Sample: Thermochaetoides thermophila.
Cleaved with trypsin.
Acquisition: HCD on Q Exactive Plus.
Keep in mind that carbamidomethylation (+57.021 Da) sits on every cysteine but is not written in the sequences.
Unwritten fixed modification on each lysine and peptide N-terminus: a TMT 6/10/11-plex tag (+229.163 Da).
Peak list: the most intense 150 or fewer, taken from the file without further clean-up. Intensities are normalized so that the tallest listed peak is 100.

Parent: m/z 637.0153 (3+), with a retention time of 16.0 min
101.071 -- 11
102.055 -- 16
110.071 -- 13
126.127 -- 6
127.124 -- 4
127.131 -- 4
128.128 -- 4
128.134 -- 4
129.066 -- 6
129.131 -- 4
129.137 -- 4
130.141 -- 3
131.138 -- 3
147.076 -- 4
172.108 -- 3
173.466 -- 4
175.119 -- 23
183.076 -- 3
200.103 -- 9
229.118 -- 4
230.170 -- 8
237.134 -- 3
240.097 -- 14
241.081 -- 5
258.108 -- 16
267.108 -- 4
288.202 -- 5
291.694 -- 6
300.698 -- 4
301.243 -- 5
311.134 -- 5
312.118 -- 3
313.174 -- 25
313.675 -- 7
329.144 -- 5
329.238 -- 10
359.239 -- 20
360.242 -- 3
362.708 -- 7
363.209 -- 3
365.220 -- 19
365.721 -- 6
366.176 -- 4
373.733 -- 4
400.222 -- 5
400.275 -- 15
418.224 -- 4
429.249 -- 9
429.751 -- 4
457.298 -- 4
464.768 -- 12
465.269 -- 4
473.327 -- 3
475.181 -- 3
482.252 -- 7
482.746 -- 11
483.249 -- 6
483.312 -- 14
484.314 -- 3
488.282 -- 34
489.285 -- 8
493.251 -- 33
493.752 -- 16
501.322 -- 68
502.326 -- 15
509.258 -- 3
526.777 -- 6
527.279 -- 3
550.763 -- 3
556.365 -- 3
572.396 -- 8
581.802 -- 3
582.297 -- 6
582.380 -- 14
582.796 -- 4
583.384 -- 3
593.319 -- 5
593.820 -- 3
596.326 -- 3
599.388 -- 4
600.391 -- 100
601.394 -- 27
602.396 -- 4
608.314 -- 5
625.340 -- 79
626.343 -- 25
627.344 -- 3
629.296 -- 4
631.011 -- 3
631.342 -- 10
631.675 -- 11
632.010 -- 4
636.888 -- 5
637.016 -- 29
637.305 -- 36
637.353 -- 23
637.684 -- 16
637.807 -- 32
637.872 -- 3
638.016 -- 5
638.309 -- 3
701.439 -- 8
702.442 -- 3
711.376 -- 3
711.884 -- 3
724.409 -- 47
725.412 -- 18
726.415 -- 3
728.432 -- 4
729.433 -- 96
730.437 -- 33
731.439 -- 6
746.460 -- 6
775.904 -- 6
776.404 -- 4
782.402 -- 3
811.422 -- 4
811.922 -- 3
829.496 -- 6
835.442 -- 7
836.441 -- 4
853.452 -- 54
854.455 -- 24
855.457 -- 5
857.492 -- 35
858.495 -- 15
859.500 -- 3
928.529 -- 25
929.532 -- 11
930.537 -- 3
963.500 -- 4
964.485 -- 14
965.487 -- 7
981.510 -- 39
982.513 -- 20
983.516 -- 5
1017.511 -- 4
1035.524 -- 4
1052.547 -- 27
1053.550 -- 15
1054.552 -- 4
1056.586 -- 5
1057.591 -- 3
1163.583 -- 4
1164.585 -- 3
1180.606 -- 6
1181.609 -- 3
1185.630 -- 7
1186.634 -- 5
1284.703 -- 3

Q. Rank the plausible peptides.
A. VATVEQAQEVHEAIR
Posterior probability: 0.99

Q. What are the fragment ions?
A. 101.07 -> immonium Q; 102.06 -> immonium E; 110.07 -> immonium H; 126.13 -> reporter; 127.12 -> reporter; 127.13 -> reporter; 128.13 -> reporter; 128.13 -> reporter; 129.13 -> reporter; 129.14 -> reporter; 130.14 -> reporter; 131.14 -> reporter; 172.11 -> int(QA-CO); 175.12 -> y1; 200.10 -> int(QA); 229.12 -> int(VE); 230.17 -> intact tag; 237.13 -> int(VH); 240.10 -> int(EQ-H2O); 258.11 -> int(EQ); 267.11 -> int(HE); 288.20 -> y2; 301.24 -> a1; 311.13 -> int(EQA-H2O); 313.17 -> y5++; 313.68 -> y5++ iso1; 329.14 -> int(EQA); 329.24 -> b1; 359.24 -> y3; 360.24 -> y3 iso1; 362.71 -> y6++; 363.21 -> y6++ iso1; 366.18 -> int(EVH); 400.28 -> b2; 418.22 -> y7-H2O++; 473.33 -> a3; 482.25 -> y8-H2O++; 482.75 -> y8-NH3++; 483.25 -> y8-NH3++ iso1; 483.31 -> b3-H2O; 484.31 -> b3-H2O iso1; 488.28 -> y4; 489.29 -> y4 iso1; 501.32 -> b3; 502.33 -> b3 iso1; 526.78 -> y9++; 527.28 -> y9++ iso1; 572.40 -> a4; 581.80 -> y10-H2O++; 582.30 -> y10-NH3++; 582.38 -> b4-H2O; 582.80 -> y10-NH3++ iso1; 583.38 -> b4-H2O iso1; 600.39 -> b4; 601.39 -> b4 iso1; 602.40 -> b4 iso2; 608.31 -> y5-NH3; 625.34 -> y5; 626.34 -> y5 iso1; 627.34 -> y5 iso2; 631.01 -> parent-H2O+++; 631.34 -> parent-NH3+++; 631.68 -> parent-NH3+++ iso1; 632.01 -> parent-NH3+++ iso2; 637.02 -> parent+++; 637.35 -> parent+++ iso1; 637.68 -> parent+++ iso2; 638.02 -> parent+++ iso3; 701.44 -> a5; 702.44 -> a5 iso1; 711.38 -> b11++; 724.41 -> y6; 725.41 -> y6 iso1; 726.42 -> y6 iso2; 729.43 -> b5; 730.44 -> b5 iso1; 731.44 -> b5 iso2; 775.90 -> b12++; 776.40 -> b12++ iso1; 811.42 -> b13++; 811.92 -> b13++ iso1; 829.50 -> a6; 835.44 -> y7-H2O; 836.44 -> y7-H2O iso1; 853.45 -> y7; 854.46 -> y7 iso1; 855.46 -> y7 iso2; 857.49 -> b6; 858.50 -> b6 iso1; 859.50 -> b6 iso2; 928.53 -> b7; 929.53 -> b7 iso1; 930.54 -> b7 iso2; 963.50 -> y8-H2O; 964.49 -> y8-NH3; 965.49 -> y8-NH3 iso1; 981.51 -> y8; 982.51 -> y8 iso1; 983.52 -> y8 iso2; 1035.52 -> y9-NH3; 1052.55 -> y9; 1053.55 -> y9 iso1; 1054.55 -> y9 iso2; 1056.59 -> b8; 1057.59 -> b8 iso1; 1163.58 -> y10-NH3; 1164.59 -> y10-NH3 iso1; 1180.61 -> y10; 1181.61 -> y10 iso1; 1185.63 -> b9; 1186.63 -> b9 iso1; 1284.70 -> b10

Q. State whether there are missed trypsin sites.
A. None were missed.

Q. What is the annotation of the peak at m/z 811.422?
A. m/z 811.422 corresponds to b13++, i.e. the first 13 residues (VATVEQAQEVHEA), charge 2+.